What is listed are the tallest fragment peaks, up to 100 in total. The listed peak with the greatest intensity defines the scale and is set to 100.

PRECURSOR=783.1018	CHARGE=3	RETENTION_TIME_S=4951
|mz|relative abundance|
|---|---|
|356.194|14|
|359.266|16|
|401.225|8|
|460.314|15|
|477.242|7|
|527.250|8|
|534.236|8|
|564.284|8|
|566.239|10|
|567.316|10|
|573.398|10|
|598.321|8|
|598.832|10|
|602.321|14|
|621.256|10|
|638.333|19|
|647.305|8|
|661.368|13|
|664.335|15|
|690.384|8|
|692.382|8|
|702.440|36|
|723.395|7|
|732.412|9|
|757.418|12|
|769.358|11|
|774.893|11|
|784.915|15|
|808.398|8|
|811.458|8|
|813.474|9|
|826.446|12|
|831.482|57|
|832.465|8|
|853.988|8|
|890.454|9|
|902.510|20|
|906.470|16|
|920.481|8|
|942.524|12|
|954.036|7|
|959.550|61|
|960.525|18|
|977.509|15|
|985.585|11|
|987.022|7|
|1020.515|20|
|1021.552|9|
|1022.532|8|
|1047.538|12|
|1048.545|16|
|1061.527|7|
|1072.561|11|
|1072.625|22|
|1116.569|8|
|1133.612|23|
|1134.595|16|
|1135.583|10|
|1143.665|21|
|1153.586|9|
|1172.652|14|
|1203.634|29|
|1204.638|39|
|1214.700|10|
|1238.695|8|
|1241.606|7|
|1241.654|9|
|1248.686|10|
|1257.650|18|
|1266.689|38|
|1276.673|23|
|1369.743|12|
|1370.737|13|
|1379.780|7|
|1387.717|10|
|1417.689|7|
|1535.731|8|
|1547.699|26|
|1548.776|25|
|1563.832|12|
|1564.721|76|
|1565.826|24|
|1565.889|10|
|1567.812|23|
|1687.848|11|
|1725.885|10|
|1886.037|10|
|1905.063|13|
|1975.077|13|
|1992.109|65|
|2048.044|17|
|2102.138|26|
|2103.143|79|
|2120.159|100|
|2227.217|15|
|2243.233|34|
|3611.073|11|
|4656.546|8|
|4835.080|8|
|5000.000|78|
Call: NLQSTPHIEIAALQEELTLVK
P(correct): 99%
Mods: none
Chemical formula: C104H175N27O34
Precursor error: +1.7 ppm
Share of listed intensity explained: 43%
Bond coverage: 16 of 20
Residues the ladder does not order: N1-L2, H7-E9, V20-K21
Interpreted peaks:
359.266: y3
460.314: y4
573.398: y5
702.440: y6
831.482: y7
959.550: y8
1072.625: y9
1143.665: y10
1214.700: y11
853.988: y15²⁺
902.510: y16²⁺
1905.063: y17
1992.109: y18
2120.159: y19
356.194: b3
1020.515: b9
1133.612: b10
1204.638: b11
638.333: b12²⁺
2102.138: b19
813.474: y7-H2O
942.524: y8-NH3
1975.077: y18-NH3
2103.143: y19-NH3
527.250: b5-NH3
1116.569: b10-NH3
1257.650: b12-H2O
1370.737: b13-H2O
661.368: internal PHIEIA

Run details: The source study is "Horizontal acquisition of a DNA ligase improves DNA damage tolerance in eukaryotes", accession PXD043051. In terms of species, the sample is from Adineta vaga. Experimental condition: material: whole animal soluble protein extract. The peptides result from digestion with trypsin. Measured on timsTOF Pro.